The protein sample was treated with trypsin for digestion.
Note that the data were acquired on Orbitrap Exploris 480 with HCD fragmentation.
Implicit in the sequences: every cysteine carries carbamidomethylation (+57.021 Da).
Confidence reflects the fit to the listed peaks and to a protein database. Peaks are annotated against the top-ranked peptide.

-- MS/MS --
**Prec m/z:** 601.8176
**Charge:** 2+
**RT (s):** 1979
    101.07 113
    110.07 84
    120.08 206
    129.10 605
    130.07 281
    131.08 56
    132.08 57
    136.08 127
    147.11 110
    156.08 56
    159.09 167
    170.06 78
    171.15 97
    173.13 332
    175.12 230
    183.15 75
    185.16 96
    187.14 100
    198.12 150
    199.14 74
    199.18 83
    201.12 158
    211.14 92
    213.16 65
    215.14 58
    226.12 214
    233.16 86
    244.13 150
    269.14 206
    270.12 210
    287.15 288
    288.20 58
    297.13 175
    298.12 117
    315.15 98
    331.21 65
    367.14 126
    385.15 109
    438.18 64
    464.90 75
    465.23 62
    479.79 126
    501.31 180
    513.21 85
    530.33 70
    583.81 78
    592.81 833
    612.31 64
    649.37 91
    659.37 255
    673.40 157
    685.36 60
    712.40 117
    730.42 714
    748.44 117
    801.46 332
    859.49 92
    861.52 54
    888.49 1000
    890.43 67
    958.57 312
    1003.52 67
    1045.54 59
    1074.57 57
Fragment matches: 101.07 is a1, 159.09 is immonium W, 175.12 is y1, 287.15 is a2, 297.13 is b2-H2O, 298.12 is b2-NH3, 315.15 is b2, 331.21 is y3, 385.15 is b3-NH3, 501.31 is y5, 513.21 is b5-NH3, 592.81 is parent-H2O++, 673.40 is y7, 730.42 is y8, 801.46 is y9, 888.49 is y10, 1074.57 is y11
Top hit: QWSAGATGLGVR [0.99]
Mods: none | Monoisotopic mass: 1201.6204 Da | Share of listed intensity explained: 44% | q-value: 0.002 | Measured neutral mass: 1201.621 Da | Peptide ends: one end was not made by the enzyme | Stretches of unproven order: A6-T7, G8-L9, G10-V11